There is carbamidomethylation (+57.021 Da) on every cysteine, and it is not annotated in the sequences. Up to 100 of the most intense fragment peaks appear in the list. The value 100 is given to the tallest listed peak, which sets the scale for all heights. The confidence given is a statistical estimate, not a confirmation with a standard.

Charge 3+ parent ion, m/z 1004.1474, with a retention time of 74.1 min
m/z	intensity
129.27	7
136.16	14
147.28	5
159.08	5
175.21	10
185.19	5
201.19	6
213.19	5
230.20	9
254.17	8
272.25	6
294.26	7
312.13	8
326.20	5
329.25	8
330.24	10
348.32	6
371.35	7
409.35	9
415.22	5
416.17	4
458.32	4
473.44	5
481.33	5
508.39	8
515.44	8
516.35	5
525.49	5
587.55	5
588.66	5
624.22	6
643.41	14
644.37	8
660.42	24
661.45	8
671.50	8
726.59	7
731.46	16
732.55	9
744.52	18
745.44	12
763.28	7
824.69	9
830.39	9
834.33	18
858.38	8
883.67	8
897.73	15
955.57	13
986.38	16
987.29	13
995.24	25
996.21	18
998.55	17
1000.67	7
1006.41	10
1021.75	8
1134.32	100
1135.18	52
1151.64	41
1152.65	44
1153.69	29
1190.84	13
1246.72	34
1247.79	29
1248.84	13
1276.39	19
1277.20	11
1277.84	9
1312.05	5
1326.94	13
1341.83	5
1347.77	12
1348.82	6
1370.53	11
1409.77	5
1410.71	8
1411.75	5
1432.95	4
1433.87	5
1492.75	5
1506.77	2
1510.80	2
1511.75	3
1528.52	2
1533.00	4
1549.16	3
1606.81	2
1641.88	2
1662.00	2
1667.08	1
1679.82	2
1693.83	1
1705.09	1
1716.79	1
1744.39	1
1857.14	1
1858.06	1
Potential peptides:
1. ASLSTGNIPEMFDGRPSFTEGSGLEASPR, probability 90%
Molecular formula: C128H200N36O46S
Calculated monoisotopic mass: 3009.4138 Da
Mass error: +2.2 ppm
Share of listed intensity explained: 22%
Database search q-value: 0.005
Measured neutral mass: 3009.420 Da
Marked peaks: y21^2 (1134.32); y24^2 (1276.39); b8 (744.52); precursor-18^3 (998.55); y22^2 (1190.84); y18^2 (955.57); y25^2 or b26^2 (1326.94); y26^2 or b27^2 (1370.53); y1 (175.21); y16^2 (824.69); b2 (159.08); b28-18^2 (1409.77)

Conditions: Source organism: Arabidopsis thaliana. Sample conditions: material: seedlings; time: 10 days old. Proteolytic enzyme: trypsin. Spectra from Orbitrap Fusion. Low-resolution MS/MS; allow 0.5 m/z on fragment masses.